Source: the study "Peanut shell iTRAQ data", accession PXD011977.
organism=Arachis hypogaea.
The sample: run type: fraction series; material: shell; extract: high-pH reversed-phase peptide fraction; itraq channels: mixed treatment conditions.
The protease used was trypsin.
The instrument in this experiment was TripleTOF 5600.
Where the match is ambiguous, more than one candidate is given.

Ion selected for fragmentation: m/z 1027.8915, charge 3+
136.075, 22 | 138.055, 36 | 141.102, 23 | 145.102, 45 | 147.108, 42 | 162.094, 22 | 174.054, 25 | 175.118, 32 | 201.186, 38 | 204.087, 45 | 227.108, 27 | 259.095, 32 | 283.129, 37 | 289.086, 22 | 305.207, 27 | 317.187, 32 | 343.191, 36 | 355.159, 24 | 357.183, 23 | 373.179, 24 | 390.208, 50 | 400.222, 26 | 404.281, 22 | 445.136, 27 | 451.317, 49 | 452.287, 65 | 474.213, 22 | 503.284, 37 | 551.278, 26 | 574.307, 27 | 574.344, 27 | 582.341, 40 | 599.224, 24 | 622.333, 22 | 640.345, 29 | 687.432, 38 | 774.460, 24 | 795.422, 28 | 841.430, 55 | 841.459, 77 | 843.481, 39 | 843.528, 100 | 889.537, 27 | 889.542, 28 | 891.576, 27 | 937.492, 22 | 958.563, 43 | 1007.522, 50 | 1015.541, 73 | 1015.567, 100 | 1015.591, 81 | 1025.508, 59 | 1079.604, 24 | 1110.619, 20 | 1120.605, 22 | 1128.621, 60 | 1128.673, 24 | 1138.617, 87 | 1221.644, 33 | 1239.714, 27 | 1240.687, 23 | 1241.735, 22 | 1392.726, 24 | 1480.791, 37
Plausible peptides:
#1 [+304.2054]-FSTSNPSITLQGSSEILGN[+0.9840]GVLALTNR 70%
#2 other 30%
Labelled peaks:
175.12  y1 +R
390.21  y3 +TN
503.28  y4 +L
1015.54  y10
1128.62  y11 +L
1241.74  y12 +I
1221.64  y24^2
452.29  b1 +[+304.2054]-F
640.35  b3 +ST
841.43  b5 +SN
1025.51  b7 +PS
1138.62  b8 +I
1480.79  b11 +TLQ
373.18  y3-17
1110.62  y11-18
1007.52  b7-18
1120.61  b8-18